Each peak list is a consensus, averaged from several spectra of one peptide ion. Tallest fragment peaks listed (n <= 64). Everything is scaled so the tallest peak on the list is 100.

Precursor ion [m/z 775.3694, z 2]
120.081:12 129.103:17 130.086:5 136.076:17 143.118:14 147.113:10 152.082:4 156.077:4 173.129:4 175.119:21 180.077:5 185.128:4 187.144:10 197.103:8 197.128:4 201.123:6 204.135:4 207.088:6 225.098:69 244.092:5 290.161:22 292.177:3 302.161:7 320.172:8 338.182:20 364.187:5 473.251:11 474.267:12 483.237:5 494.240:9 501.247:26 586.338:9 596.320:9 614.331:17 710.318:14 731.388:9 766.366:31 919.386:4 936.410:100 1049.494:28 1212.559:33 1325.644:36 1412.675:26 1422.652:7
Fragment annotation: y1+ +R (175.12), y4+ +SMT (494.24), y6+ +SE (710.32), y8+ +PE (936.41), y9+ +L (1049.49), y10+ +Y (1212.56), y11+ +L (1325.64), y12+ +S (1412.68), b2+ +HS (225.10), b3+ +L (338.18), b4+ +Y (501.25), b5+ +L (614.33), y8-NH3+ (919.39), b2-H2O+ (207.09), b3-H2O+ (320.17), b4-H2O+ (483.24), b5-H2O+ (596.32), a2+ (197.10), a4+ (473.25), a5+ (586.34), p-H2O++ (766.37), internal SL-CO (173.13), internal SL (201.12), internal SLY (364.19), immonium Y (136.08)
Top candidate: HSLYLPESESMTR
ID confidence: 0.99
Calculated monoisotopic mass: 1548.7242 Da
Matched intensity: 77%
Backbone bonds with an ion: 8 of 12

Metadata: Organism: Escherichia coli. Ion dissociation was performed by HCD.